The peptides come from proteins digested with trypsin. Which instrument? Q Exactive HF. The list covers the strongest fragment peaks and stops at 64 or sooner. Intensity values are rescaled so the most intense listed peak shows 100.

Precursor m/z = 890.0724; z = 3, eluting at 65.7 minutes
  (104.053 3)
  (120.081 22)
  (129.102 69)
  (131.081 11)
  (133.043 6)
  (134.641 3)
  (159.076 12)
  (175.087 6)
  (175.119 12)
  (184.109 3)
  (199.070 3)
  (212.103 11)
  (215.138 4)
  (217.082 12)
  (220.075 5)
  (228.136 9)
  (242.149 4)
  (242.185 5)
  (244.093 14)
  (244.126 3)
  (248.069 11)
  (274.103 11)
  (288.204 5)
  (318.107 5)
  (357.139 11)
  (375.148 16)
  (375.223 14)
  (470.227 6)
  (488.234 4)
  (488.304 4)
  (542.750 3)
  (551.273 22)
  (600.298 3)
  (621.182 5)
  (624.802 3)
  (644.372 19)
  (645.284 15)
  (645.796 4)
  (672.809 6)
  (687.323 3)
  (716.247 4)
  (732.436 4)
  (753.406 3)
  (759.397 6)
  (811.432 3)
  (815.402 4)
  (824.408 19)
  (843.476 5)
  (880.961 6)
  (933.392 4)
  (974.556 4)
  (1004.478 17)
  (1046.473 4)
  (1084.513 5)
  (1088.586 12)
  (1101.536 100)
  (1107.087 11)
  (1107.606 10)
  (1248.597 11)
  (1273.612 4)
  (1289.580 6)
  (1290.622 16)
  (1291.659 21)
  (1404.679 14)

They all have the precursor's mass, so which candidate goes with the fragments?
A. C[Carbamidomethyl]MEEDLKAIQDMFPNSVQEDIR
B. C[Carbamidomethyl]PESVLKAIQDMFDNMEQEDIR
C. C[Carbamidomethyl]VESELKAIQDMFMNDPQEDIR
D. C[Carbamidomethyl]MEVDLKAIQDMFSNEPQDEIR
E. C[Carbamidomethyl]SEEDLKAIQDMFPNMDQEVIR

Answer: E, C[Carbamidomethyl]SEEDLKAIQDMFPNMDQEVIR.

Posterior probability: 99%
Labelled peaks:
y1+ 175.12
y2+ 288.20
y5+ 644.37
y6+ 759.40
y8+ 1004.48
y9+ 1101.54
y9++ 551.27
y10+ 1248.60
y10++ 624.80
b2+ 248.07
b5+ 621.18
b8+ 933.39
b9+ 1046.47
b11+ 1289.58
b11++ 645.28
y9-NH3+ 1084.51
y9-NH3++ 542.75
b6-H2O+ 716.25
a1+ 133.04
a2+ 220.08
int PN-CO 184.11
int SE-H2O 199.07
int PN 212.10
int SE 217.08
int IQ 242.15
int LK 242.19
int QD 244.09
imm(M) 104.05
imm(F) 120.08